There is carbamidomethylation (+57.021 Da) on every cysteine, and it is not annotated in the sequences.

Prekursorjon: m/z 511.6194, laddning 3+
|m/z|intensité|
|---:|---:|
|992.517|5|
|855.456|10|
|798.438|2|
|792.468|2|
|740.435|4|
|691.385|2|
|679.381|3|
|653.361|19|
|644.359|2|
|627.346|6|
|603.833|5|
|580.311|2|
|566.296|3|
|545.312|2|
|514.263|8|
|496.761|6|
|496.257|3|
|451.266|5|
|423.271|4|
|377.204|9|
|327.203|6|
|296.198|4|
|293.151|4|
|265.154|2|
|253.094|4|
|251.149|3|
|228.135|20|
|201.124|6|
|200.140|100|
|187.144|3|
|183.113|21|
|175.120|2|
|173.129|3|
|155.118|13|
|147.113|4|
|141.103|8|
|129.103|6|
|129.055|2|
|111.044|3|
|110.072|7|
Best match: NIVTLHDIIHTEK
Probability: 0.99
Mods: none
Chemical formula: C68H113N19O21
Calculated mass: 1531.8358 Da
Error: +0.3 ppm
Backbone bonds with an ion: 9 of 12
From protein: Cyclin-dependent kinase 16 (CDK16, Q00536)
Protein positions: 222-234
Species: Homo sapiens
Measured neutral mass: 1531.836 Da
Ions assigned:
  110.072 immonium H
  129.103 y(1)-H2O
  147.113 y(1)
  173.129 VT-CO internal
  183.113 VT-H2O internal
  200.140 a(2)
  201.124 VT internal
  228.135 b(2)
  251.149 LH internal
  253.094 HD internal
  327.203 b(3)
  377.204 y(3)
  451.266 VTLH internal
  496.257 y(4)-H2O
  496.761 y(8)^2
  514.263 y(4)
  603.833 y(10)^2
  627.346 y(5)
  644.359 y(11)-H2O^2
  653.361 y(11)^2
  740.435 y(6)
  855.456 y(7)
  992.517 y(8)

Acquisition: Sample source (organism): Homo sapiens. The spectra were recorded with HCD fragmentation.